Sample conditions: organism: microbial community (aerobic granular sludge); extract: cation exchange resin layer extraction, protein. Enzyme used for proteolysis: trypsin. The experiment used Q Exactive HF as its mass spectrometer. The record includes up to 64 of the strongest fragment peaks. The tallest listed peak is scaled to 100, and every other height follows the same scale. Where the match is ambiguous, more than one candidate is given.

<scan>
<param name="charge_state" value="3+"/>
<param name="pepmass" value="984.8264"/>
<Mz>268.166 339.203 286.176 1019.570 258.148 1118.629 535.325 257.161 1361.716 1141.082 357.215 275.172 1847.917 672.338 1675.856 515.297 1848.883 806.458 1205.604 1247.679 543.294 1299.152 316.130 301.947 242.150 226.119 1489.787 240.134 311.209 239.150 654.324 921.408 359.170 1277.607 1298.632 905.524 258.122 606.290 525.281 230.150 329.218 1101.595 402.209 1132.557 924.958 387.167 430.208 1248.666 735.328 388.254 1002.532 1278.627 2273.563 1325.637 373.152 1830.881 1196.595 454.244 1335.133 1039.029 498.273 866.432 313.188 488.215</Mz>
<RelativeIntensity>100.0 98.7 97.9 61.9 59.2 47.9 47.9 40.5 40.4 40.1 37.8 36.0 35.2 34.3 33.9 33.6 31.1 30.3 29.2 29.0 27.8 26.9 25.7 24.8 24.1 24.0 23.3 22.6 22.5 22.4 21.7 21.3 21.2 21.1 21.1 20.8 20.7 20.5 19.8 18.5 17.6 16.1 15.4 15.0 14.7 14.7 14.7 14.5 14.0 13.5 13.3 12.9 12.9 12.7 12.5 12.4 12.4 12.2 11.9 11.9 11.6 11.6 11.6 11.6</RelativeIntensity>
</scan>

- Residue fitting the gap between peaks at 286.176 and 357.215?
  The residue mass of alanine (A) is 71.037, which matches the gap of 71.039.

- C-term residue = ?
  Lysine (K)

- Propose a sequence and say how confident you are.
  LATAWEGFTKGDWQNEVNVRDFIQK (confidence 99%)

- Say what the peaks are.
  230.15 is internal TK; 242.15 is internal IQ; 257.16 is y2-H2O; 258.12 is internal AW; 258.15 is y2-NH3; 268.17 is y4²⁺; 275.17 is y2; 286.18 is b3; 313.19 is internal VNV; 316.13 is internal WE; 329.22 is a4; 339.20 is b4-H2O; 357.22 is b4; 359.17 is internal TAW; 373.15 is internal WEG; 387.17 is internal AWE; 388.25 is y3; 430.21 is internal ATAW; 488.22 is internal TAWE; 515.30 is a5; 525.28 is b5-H2O; 535.33 is y4; 543.29 is b5; 654.32 is b6-H2O; 672.34 is b6; 806.46 is y6; 905.52 is y7; 1002.53 is y8-NH3; 1019.57 is y8; 1039.03 is y17²⁺; 1101.60 is y9-NH3; 1118.63 is y9; 1132.56 is y19-NH3²⁺; 1141.08 is y19²⁺; 1196.60 is y20-H2O²⁺; 1205.60 is y20²⁺; 1247.68 is y10; 1277.61 is b12; 1298.63 is y21²⁺; 1325.64 is y22-NH3²⁺; 1361.72 is y11; 1489.79 is y12; 1675.86 is y13; 1830.88 is y15-NH3; 1847.92 is y15

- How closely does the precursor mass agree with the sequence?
  theoretical_mz=984.8261; error=+0.3 ppm.

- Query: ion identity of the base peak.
  The ion observed at m/z 268.166 is y4²⁺. It represents the last 4 residues (FIQK), charge 2+.